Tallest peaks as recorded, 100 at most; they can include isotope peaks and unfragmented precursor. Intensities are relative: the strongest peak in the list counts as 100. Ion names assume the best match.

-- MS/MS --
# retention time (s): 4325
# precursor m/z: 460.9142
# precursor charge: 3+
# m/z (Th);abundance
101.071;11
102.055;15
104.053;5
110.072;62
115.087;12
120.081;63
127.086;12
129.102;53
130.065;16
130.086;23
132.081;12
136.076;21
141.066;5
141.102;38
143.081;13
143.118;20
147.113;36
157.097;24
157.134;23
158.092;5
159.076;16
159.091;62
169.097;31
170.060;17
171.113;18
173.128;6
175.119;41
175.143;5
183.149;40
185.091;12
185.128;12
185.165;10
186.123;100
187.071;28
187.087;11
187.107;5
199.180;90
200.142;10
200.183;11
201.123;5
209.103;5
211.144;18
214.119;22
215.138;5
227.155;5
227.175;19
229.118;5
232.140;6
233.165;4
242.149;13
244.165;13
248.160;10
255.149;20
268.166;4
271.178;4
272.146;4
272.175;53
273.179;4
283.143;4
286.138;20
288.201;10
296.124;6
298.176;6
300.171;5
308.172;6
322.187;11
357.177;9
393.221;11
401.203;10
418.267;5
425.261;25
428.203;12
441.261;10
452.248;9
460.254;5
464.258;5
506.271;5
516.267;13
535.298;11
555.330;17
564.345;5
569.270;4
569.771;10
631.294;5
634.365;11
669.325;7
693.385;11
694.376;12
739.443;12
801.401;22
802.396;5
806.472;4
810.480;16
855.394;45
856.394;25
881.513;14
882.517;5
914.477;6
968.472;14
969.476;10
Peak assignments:
  175.119 y1
  288.201 y2
  425.261 y3
  669.325 y5
  855.394 y7
  428.203 y7^2+
  968.472 y8
  227.175 b2
  158.092 y1-NH3
  271.178 y2-NH3
  569.270 y9-NH3^2+
  199.180 a2
  102.055 immonium E
  110.072 immonium H
  159.091 immonium W
  200.183 a2 13C
  856.394 y7 13C
  969.476 y8 13C
Match: IIWIGEEDHLR (confident)
Modified residues: none | Matched intensity: 28% | Protein's organism: Phaeocystis antarctica | Observed mass: 1379.721 Da

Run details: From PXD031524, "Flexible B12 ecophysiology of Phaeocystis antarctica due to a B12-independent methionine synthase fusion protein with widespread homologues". The sample material stems from Phaeocystis antarctica. Protein cleavage by trypsin. Run on Q Exactive.